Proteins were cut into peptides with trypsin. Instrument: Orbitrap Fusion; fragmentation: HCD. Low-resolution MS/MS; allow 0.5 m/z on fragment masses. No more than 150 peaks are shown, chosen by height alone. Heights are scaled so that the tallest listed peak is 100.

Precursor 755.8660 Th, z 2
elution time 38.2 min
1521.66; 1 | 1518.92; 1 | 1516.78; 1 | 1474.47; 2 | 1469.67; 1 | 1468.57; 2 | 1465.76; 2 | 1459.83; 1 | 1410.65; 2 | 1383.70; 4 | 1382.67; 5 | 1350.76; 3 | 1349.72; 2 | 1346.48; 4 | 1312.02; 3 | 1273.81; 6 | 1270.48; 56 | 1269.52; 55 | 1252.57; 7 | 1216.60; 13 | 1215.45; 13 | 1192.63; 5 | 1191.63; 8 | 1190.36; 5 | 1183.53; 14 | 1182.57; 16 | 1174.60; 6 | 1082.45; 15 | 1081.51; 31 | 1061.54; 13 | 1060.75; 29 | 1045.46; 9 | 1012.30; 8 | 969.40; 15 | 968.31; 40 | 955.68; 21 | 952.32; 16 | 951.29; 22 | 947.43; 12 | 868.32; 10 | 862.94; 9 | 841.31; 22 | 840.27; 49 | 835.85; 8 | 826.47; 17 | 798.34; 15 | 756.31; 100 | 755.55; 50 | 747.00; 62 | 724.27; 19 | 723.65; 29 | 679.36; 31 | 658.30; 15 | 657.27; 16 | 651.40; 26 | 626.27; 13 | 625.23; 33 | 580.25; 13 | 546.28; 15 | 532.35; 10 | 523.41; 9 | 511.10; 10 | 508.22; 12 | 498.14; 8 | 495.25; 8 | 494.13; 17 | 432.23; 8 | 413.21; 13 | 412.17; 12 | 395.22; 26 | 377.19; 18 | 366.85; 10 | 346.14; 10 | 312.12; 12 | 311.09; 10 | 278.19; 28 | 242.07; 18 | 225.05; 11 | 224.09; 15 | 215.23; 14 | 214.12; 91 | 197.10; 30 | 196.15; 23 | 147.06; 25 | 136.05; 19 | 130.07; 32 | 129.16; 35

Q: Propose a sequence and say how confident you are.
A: QISTLQSQMTDMK, 0.99

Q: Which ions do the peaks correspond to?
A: 129.16 y1-H2O, 147.06 y1, 214.12 a2, 224.09 b2-H2O, 242.07 b2, 278.19 y2, 311.09 b3-H2O, 312.12 b3-NH3, 377.19 y6++, 412.17 b4-H2O, 413.21 b4-NH3, 494.13 y4, 532.35 y9-H2O++, 625.23 y5, 626.27 y5 isotope, 747.00 precursor-H2O++, 840.27 y7, 841.31 y7 isotope, 868.32 b8-H2O, 968.31 y8, 969.40 y8 isotope, 1081.51 y9, 1082.45 y9 isotope, 1182.57 y10, 1183.53 y10 isotope, 1215.45 b11-H2O, 1216.60 b11-NH3, 1252.57 y11-NH3, 1269.52 y11, 1346.48 b12-H2O, 1382.67 y12, 1383.70 y12 isotope

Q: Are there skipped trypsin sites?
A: None were missed.